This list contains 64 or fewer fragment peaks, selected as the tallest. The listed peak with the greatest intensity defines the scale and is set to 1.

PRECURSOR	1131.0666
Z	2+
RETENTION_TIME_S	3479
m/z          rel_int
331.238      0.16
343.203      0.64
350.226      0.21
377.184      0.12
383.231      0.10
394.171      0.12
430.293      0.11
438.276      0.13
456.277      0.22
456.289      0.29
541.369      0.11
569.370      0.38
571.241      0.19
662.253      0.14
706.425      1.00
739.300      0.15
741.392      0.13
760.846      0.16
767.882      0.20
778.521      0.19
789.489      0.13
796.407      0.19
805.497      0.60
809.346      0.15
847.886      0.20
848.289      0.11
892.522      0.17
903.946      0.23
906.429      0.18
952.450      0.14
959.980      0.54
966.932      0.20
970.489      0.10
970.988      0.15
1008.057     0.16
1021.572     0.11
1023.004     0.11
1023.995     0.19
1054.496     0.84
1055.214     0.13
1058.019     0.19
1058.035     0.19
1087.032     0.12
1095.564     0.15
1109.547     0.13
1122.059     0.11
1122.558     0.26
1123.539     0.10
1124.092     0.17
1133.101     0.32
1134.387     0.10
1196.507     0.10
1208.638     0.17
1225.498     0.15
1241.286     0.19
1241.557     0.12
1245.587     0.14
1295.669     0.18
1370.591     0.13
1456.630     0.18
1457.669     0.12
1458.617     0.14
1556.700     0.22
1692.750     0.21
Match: TLQIIHVSEADSGNYQC[+71.0371]IAK [0.99]
PTMs: propionamide on C17 | Chemical formula: C97H157N27O33S | Intensity explained: 47% | Protein match: Neuronal cell adhesion molecule (NRCAM, Q92823)
Ions assigned: 331.238 y3, 796.407 y6, 1054.496 y9, 1456.630 y13, 1692.750 y15, 959.980 y17++, 1023.995 y18++, 343.203 b3, 456.277 b4, 569.370 b5, 706.425 b6, 805.497 b7, 892.522 b8, 1021.572 b9, 1058.019 b19++, 438.276 b4-H2O, 541.369 a5, 1122.059 precursor-H2O++, 1122.558 precursor-NH3++

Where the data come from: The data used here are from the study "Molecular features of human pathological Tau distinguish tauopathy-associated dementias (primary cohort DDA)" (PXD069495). Sample: Homo sapiens. Sample conditions: material: cerebral cortex; clinical group: chronic traumatic encephalopathy; extract: sarkosyl-insoluble fraction. Digest: trypsin. Acquired on timsTOF Pro.